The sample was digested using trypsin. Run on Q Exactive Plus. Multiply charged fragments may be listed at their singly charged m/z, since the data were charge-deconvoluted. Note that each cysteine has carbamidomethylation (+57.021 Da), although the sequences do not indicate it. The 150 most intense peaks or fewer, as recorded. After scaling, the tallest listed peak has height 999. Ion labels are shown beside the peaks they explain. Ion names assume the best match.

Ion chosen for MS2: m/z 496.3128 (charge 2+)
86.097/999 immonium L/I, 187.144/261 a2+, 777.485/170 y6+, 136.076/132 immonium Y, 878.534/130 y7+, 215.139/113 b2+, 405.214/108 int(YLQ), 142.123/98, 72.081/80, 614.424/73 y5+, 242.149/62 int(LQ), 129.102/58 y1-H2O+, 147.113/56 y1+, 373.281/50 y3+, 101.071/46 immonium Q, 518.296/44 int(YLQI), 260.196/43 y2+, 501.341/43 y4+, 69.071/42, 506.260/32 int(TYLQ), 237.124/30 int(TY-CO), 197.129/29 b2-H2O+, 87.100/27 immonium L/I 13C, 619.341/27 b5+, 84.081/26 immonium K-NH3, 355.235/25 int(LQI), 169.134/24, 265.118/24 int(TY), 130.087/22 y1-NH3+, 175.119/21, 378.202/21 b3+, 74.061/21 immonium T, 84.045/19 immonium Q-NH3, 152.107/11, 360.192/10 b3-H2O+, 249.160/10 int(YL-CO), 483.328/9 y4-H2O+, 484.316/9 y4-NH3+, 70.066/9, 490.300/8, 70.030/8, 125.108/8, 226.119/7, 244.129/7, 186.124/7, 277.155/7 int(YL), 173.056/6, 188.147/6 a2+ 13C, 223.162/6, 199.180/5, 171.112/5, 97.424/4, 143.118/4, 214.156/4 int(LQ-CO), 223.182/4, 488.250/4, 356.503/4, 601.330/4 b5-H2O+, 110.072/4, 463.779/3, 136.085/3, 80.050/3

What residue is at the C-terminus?
K, lysine.

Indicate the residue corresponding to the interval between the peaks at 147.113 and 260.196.
For a gap of 113.083, the match is leucine or isoleucine (L/I), with residue mass 113.084.

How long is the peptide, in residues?
8 residues in total.

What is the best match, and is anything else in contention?
1. ITYLQIIK (very high, 99%)

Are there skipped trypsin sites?
There are none.

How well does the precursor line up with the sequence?
Using the theoretical m/z of 496.3130, one obtains an error of -0.3 ppm.

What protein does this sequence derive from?
Putative FAD/NAD(P)-binding oxidoreductase (NVIE_007970, A0A060HP89), residues 9 to 16.

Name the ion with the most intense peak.
The ion observed at m/z 86.097 is immonium L/I. It represents the immonium ion of leucine or isoleucine.